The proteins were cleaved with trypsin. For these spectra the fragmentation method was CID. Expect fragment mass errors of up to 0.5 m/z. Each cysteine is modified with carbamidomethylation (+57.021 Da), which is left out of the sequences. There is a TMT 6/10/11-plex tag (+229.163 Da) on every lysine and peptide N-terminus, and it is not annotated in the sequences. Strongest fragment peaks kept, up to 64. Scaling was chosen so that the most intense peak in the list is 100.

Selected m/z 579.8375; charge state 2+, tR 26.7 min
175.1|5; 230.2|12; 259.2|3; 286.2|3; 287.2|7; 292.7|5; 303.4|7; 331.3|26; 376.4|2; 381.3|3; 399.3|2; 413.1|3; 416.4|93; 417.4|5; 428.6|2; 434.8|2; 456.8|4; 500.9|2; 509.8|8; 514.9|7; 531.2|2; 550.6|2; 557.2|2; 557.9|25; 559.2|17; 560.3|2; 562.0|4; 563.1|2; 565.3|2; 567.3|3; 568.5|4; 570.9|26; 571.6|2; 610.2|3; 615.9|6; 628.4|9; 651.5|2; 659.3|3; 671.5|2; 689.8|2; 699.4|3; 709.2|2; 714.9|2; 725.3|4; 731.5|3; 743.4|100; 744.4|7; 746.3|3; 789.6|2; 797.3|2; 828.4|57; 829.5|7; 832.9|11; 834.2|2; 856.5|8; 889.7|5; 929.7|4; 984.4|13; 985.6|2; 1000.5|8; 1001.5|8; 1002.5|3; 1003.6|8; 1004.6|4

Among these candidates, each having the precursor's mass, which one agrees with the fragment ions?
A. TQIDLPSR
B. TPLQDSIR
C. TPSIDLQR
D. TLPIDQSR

C = TPSIDLQR.

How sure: confident
Assigned peaks:
ion	m/z
y_1	175.1
y_2-NH3	286.2
b_1	331.3
y_3-NH3	399.3
y_3	416.4
y_3 isotope	417.4
y_4	531.2
prec-H2O²⁺	570.9
b_4	628.4
b_5-H2O	725.3
y_6	731.5
b_5	743.4
b_5 isotope	744.4
y_7	828.4
y_7 isotope	829.5
b_6	856.5
b_7	984.4
b_7 isotope	985.6